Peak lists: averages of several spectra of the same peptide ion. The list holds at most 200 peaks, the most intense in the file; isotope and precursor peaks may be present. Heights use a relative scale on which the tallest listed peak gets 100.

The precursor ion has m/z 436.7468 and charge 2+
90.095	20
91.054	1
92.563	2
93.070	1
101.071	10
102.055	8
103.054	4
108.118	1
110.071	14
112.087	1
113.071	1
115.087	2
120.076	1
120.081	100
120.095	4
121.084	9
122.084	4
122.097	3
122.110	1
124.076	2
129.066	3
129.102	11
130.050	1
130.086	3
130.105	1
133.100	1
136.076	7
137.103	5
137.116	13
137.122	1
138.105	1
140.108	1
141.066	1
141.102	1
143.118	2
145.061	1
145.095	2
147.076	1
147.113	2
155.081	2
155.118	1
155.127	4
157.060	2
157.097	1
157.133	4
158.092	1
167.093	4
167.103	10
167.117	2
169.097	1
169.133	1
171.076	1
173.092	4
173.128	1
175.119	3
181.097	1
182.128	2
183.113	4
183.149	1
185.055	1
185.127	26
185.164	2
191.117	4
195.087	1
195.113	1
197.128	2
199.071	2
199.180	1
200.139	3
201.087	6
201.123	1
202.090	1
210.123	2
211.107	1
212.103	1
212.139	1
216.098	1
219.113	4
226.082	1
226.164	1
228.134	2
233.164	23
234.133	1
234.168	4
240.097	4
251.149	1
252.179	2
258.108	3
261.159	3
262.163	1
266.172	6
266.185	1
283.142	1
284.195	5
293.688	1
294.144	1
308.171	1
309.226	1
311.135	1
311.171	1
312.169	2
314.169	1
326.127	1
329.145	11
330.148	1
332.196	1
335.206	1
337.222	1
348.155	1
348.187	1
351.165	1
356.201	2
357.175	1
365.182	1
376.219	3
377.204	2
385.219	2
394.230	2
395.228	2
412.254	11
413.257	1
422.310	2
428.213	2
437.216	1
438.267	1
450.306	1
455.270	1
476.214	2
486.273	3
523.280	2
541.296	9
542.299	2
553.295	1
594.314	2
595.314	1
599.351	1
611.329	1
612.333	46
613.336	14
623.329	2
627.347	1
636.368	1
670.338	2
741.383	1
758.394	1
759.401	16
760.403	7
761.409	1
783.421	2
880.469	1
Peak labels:
| m/z | ion |
|---|---|
| 120.081 | Imm-F |
| 612.333 | y5 |
| 185.127 | y1 |
| 233.164 | a2 |
| 759.401 | y6 |
| 613.336 | y5 13C |
| 329.145 | int(AEQ) |
| 412.254 | y3 |
| 101.071 | Imm-Q |
| 541.296 | y4 |
| 121.084 | Imm-F 13C |
| 102.055 | Imm-E |
| 760.403 | y6 13C |
| 201.087 | int(AE) |
| 284.195 | y2 |
| 191.117 | int(FA-CO) |
| 234.168 | a2 13C |
| 173.092 | int(AE-CO) |
| 240.097 | int(EQ-H2O) |
| 219.113 | int(FA) |
| 258.108 | int(EQ) |
| 261.159 | b2 |
| 200.139 | int(QV-CO) |
| 542.299 | y4 13C |
| 228.134 | int(QV) |
| 428.213 | int(AEQV) |
| 523.280 | y4-H2O |
| 476.214 | int(FAEQ) |
| 395.228 | y3-NH3 |
| 167.117 | y1-H2O |
| 348.155 | int(FAE) |
| 330.148 | int(FAE-H2O) |
| 332.196 | b3 |
| 311.135 | int(AEQ-H2O) |
| 357.175 | int(EQV) |
| 266.185 | y2-H2O |
| 741.383 | y6-H2O |
| 413.257 | y3 13C |
| 202.090 | int(AE) 13C |
| 262.163 | b2 13C |
| 761.409 | y6 13C2 |
Potential peptides:
1) LFAEQVR(+10), 99%
Modified residues: a heavy SILAC label on R7
Protein: Pyruvate dehydrogenase E1 component (aceE, P0AFG8)

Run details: The sample was prepared from Escherichia coli. Fragmentation was done with HCD.